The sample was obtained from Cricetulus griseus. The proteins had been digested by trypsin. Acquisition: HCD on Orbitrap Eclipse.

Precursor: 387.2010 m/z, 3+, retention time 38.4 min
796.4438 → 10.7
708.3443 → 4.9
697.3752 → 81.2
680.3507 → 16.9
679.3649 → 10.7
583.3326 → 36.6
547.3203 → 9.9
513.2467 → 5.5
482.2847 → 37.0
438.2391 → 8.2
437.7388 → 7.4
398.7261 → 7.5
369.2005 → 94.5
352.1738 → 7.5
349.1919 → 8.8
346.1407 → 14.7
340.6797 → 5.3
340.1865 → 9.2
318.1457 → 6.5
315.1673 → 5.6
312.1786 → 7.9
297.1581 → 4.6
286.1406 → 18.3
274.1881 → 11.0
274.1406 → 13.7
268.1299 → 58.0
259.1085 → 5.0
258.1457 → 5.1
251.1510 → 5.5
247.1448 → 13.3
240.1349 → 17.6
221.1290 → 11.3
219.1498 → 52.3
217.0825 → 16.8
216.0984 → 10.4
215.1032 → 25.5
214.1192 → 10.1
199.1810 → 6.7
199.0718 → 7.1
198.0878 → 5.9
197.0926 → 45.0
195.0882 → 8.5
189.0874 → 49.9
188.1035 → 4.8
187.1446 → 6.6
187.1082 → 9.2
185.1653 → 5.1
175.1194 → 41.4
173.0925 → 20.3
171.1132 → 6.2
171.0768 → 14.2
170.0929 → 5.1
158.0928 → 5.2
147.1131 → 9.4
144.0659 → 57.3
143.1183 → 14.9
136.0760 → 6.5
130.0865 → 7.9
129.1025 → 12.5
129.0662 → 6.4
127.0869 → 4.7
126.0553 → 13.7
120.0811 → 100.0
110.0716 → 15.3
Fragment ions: 110.0716 (H immonium), 120.0811 (F immonium), 143.1183 (internal IG-CO), 158.0928 (y(1)-NH3+), 171.1132 (internal IG), 175.1194 (y(1)+), 188.1035 (internal NT-CO), 189.0874 (a(2)+), 195.0882 (internal GH), 198.0878 (internal NT-H2O), 199.0718 (b(2)-H2O+), 214.1192 (internal VN), 216.0984 (internal NT), 217.0825 (b(2)+), 219.1498 (internal FV-CO), 247.1448 (internal FV), 297.1581 (internal VNT-H2O), 312.1786 (y(2)+), 315.1673 (internal VNT), 340.1865 (y(6)-H2O++), 340.6797 (y(6)-NH3++), 346.1407 (b(3)-H2O+), 349.1919 (y(6)++), 352.1738 (y(3)-NH3+), 369.2005 (y(3)+), 398.7261 (y(7)++), 482.2847 (y(4)+), 583.3326 (y(5)+), 679.3649 (y(6)-H2O+), 680.3507 (y(6)-NH3+), 697.3752 (y(6)+), 796.4438 (y(7)+)
Peptide: DTFVNTIGHR, high
Modifications: none
Formula: C50H78N16O16
Precursor error: +2.6 ppm
Explained intensity: 62%
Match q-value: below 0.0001
Precursor neutral mass: 1158.581 Da
Order not fixed by the main ion series: D1-T2